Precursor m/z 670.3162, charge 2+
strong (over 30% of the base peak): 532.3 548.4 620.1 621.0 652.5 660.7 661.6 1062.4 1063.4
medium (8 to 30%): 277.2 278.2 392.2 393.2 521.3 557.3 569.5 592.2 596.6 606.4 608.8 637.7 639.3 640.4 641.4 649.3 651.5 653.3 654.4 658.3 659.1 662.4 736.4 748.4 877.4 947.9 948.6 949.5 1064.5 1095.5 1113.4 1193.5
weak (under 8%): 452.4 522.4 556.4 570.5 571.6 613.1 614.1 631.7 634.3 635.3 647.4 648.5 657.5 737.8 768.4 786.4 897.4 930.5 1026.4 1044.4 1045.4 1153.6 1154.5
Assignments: 278.2 is y2, 393.2 is y3, 521.3 is y4, 649.3 is y5, 748.4 is y6, 877.4 is y7, 948.6 is y8, 532.3 is y9(2+), 277.2 is b2, 392.2 is b3, 592.2 is b5, 1062.4 is b9, 1193.5 is b10, 1044.4 is b9-H2O, 661.6 is precursor-H2O(2+)
Top hit: FEDAEVQKDMK
ID confidence: 0.99
Mods: none | Calculated mass: 1338.6126 Da | Precursor error: +3.9 ppm | Explained intensity: 33% | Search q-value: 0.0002 | Stretches of unproven order: F1-E2

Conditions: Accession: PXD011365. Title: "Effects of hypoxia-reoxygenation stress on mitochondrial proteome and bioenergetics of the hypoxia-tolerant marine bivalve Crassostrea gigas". The sample was sourced from Magallana gigas. Conditions of this sample: material: gill mitochondria; extract: phosphoprotein-enriched mitochondrial proteins. The sample was digested using trypsin. Low-resolution MS/MS; allow 0.5 m/z on fragment masses.